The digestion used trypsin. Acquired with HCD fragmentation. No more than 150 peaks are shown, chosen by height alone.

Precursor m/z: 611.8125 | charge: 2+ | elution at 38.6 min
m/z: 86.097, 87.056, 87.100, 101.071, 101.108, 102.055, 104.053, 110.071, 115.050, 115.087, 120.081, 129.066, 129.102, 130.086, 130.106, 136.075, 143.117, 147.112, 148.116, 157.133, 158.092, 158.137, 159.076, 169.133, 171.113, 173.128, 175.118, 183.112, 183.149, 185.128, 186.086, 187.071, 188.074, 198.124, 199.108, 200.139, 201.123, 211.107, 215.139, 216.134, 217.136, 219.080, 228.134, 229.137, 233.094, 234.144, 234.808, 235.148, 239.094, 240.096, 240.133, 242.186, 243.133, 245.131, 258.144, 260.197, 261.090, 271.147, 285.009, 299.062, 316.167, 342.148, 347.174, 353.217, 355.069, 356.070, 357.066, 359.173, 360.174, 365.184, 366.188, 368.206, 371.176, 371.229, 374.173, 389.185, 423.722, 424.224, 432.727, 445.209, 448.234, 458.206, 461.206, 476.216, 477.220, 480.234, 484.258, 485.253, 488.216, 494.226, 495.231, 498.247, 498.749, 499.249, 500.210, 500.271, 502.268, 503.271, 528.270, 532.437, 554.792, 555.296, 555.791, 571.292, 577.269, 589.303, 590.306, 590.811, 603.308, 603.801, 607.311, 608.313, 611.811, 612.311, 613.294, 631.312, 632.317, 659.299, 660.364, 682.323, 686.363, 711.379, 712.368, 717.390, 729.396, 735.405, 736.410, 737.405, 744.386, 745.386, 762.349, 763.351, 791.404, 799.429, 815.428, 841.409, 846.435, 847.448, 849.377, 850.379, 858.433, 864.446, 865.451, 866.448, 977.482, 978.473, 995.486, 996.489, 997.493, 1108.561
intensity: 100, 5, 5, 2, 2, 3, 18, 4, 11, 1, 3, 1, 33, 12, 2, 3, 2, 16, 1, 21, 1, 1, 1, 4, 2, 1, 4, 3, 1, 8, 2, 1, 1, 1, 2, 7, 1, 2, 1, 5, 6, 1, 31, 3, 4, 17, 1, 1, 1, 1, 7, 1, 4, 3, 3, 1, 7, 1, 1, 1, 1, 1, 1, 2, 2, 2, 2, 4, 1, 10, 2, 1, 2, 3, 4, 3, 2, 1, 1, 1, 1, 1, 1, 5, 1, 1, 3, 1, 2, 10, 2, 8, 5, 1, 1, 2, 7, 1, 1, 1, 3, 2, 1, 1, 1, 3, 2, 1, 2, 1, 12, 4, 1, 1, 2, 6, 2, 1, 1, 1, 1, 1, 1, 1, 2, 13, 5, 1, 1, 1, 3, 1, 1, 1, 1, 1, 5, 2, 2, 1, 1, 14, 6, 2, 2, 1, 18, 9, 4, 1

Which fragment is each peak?
147.112 → y(1)+
234.144 → y(2)+
365.184 → y(3)+
494.226 → y(4)+
607.311 → y(5)+
735.405 → y(6)+
368.206 → y(6)++
864.446 → y(7)+
432.727 → y(7)++
995.486 → y(8)+
498.247 → y(8)++
1108.561 → y(9)+
554.792 → y(9)++
115.050 → b(1)+
228.134 → b(2)+
359.173 → b(3)+
488.216 → b(4)+
729.396 → b(6)+
858.433 → b(7)+
129.102 → y(1)-H2O+
130.086 → y(1)-NH3+
216.134 → y(2)-H2O+
347.174 → y(3)-H2O+
476.216 → y(4)-H2O+
589.303 → y(5)-H2O+
717.390 → y(6)-H2O+
846.435 → y(7)-H2O+
423.722 → y(7)-H2O++
977.482 → y(8)-H2O+
711.379 → b(6)-H2O+
712.368 → b(6)-NH3+
841.409 → b(7)-NH3+
87.056 → a(1)+
200.139 → a(2)+
611.811 → prec++
215.139 → internal LE-CO
217.136 → internal IM-CO
219.080 → internal MS
233.094 → internal ME-CO
240.133 → internal EK-H2O
242.186 → internal KL
243.133 → internal LE
245.131 → internal IM
258.144 → internal EK
261.090 → internal ME
353.217 → internal EKL-H2O
371.176 → internal MEK-H2O
371.229 → internal EKL
374.173 → internal IME
389.185 → internal MEK
461.206 → internal LEMS
500.271 → internal EKLE
502.268 → internal IMEK
86.097 → immonium L/I
101.108 → immonium K
102.055 → immonium E
104.053 → immonium M
87.100 → immonium L/I M+1
130.106 → y(1)-H2O+ M+1
148.116 → y(1)+ M+1
229.137 → b(2)+ M+1
235.148 → y(2)+ M+1
360.174 → b(3)+ M+1
366.188 → y(3)+ M+1
424.224 → y(7)-H2O++ M+1
477.220 → y(4)-H2O+ M+1
495.231 → y(4)+ M+1
498.749 → y(8)++ M+1
499.249 → y(8)++ M+2
503.271 → internal IMEK M+1
555.296 → y(9)++ M+1
608.313 → y(5)+ M+1
612.311 → prec++ M+1
736.410 → y(6)+ M+1
865.451 → y(7)+ M+1
866.448 → y(7)+ M+2
996.489 → y(8)+ M+1
997.493 → y(8)+ M+2

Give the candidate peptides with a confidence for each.
  [+43.0058]-AIMEKLEMSK 0.99

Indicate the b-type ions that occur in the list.
b1, b2, b3, b4, b6 and b7.

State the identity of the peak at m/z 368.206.
m/z 368.206: y(6)++, the last 6 residues (KLEMSK), charge 2+.